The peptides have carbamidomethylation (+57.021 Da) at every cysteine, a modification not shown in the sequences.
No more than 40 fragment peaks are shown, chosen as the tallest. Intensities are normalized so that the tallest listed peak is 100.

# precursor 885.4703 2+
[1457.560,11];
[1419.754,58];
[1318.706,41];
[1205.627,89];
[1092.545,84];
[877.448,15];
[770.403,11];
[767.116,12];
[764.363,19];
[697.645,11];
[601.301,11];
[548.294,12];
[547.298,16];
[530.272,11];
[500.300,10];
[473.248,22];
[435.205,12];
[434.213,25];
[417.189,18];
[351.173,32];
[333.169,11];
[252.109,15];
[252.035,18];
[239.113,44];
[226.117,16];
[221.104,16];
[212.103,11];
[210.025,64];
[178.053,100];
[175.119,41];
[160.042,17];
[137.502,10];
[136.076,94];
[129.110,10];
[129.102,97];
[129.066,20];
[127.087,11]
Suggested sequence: VNHTILSQLYQSPNR
Certainty: firm
Modifications: none; Intensity explained: 60%; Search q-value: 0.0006; Stretches of unproven order: V1-H3, S7-Q8, S12-N14
Peak assignments: {"136.08": "immonium Y", "175.12": "y1", "212.10": "int PN", "221.10": "int HT-H2O", "239.11": "int HT", "252.11": "int NH", "333.17": "b3-H2O", "351.17": "b3", "434.21": "b4-H2O", "435.21": "b4-NH3", "473.25": "y4", "547.30": "b5-H2O", "601.30": "y5", "764.36": "y6", "770.40": "y13-NH3++", "877.45": "y7", "1092.55": "y9", "1205.63": "y10", "1318.71": "y11", "1419.75": "y12"}

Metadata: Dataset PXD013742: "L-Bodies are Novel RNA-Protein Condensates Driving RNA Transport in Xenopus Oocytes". Species sampled: Xenopus laevis. Protease: trypsin. Recorded on Q Exactive.